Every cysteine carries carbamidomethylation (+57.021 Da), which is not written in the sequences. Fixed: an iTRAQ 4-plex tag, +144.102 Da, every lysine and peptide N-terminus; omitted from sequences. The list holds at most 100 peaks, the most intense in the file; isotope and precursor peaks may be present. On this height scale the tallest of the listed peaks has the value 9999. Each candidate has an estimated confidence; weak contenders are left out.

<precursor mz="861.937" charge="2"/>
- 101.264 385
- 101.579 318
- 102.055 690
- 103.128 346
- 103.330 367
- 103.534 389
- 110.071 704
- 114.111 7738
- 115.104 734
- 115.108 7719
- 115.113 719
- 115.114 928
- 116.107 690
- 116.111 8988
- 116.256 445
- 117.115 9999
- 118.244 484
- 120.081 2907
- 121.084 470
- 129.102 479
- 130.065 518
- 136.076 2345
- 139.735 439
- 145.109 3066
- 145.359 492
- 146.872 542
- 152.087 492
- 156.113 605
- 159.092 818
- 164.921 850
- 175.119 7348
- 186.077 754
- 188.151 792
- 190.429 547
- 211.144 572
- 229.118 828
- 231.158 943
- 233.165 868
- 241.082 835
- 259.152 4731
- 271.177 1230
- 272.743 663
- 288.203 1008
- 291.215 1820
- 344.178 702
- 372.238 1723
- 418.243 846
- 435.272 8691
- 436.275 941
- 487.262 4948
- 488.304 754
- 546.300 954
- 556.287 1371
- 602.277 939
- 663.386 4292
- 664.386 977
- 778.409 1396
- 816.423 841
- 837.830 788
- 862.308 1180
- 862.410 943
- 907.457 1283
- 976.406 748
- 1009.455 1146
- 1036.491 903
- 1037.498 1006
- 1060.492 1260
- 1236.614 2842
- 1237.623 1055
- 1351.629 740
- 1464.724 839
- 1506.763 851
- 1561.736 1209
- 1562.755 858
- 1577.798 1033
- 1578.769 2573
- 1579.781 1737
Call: NLDSLEEDLDFLR 99%
Elemental formula: C72[13C]3H119N18[15N]O27 | Bonds covered: 10 of 12 | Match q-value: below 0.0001 | Source protein: Prefoldin subunit 3 (Vbp1, P61759) | Species: Mus musculus | Measured neutral mass: 1721.859 Da | Residues the ladder does not order: S4-L5, L9-D10
Peak identities: 175.119 [y1] | 288.203 [y2] | 435.272 [y3] | 663.386 [y5] | 778.409 [y6] | 907.457 [y7] | 1036.491 [y8] | 1236.614 [y10] | 1351.629 [y11] | 1464.724 [y12] | 259.152 [b1] | 372.238 [b2] | 487.262 [b3] | 816.423 [b6] | 1060.492 [b8] | 271.177 [y2-NH3] | 418.243 [y3-NH3] | 556.287 [b4-H2O] | 231.158 [a1] | 229.118 [internal LD] | 102.055 [E immonium] | 120.081 [F immonium] | 145.109 [cleaved tag] | 114.111 [reporter ion] | 115.104 [reporter ion] | 115.108 [reporter ion] | 115.113 [reporter ion] | 115.114 [reporter ion] | 116.107 [reporter ion] | 116.111 [reporter ion] | 117.115 [reporter ion] | 121.084 [F immonium M+1] | 436.275 [y3 M+1] | 664.386 [y5 M+1] | 1037.498 [y8 M+1] | 1237.623 [y10 M+1]

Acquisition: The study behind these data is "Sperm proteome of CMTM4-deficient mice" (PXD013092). The sample originates from Mus musculus. Enzymatic digestion was performed using trypsin. Note that the instrument was Q Exactive.